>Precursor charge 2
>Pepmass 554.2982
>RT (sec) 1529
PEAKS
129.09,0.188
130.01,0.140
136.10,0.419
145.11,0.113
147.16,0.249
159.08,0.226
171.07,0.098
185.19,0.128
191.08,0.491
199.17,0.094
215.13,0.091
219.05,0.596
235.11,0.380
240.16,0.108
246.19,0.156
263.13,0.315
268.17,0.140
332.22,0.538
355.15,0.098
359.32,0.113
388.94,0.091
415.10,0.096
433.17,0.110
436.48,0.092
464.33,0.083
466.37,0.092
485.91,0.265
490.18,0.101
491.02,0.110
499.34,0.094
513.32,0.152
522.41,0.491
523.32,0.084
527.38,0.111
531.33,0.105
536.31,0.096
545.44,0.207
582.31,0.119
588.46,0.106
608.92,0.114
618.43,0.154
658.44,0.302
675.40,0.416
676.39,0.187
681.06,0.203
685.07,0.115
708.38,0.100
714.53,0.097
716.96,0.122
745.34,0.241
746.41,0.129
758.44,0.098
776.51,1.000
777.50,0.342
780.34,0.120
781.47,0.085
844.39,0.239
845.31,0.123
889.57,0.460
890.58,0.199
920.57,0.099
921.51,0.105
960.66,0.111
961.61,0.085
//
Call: M[Oxidation]ALTGGAMLVK
Posterior probability: 0.99
Error: -0.8 ppm | Intensity explained: 49% | Bonds covered: 8 of 10 | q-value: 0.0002 | Source protein: Ig-like, group 2 (Ccel_3406, B8I1Q9) | Residues whose order the peaks leave open: G6-M8
Labelled peaks: y1 at 147.16 | a2 at 191.08 | b2 at 219.05 | y2 at 246.19 | b3 at 332.22 | y3 at 359.32 | y8++ at 388.94 | b4 at 433.17 | parent-H2O++ at 545.44 | y6 at 618.43 | y7-NH3 at 658.44 | y7 at 675.40 | y7 iso1 at 676.39 | y8-H2O at 758.44 | y8 at 776.51 | y8 iso1 at 777.50 | b9-H2O at 844.39 | b9-H2O iso1 at 845.31 | y9 at 889.57 | y9 iso1 at 890.58 | y10 at 960.66

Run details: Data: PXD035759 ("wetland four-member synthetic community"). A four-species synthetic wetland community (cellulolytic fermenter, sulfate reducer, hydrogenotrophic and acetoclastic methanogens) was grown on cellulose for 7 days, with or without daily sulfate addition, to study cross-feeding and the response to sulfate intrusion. Experimental condition: organism: Ruminiclostridium cellulolyticum + Desulfovibrio vulgaris + Methanospirillum hungatei + Methanosaeta concilii; strain: H10 + Hildenborough + JF-1 + GP6; material: cells (quad-culture cell pellet); medium: modified VM medium with 10 g/L cellulose. The protein sample was treated with trypsin for digestion. Acquisition: HCD on LTQ Orbitrap Elite. Fragments were measured at unit resolution, so match them within 0.5 m/z.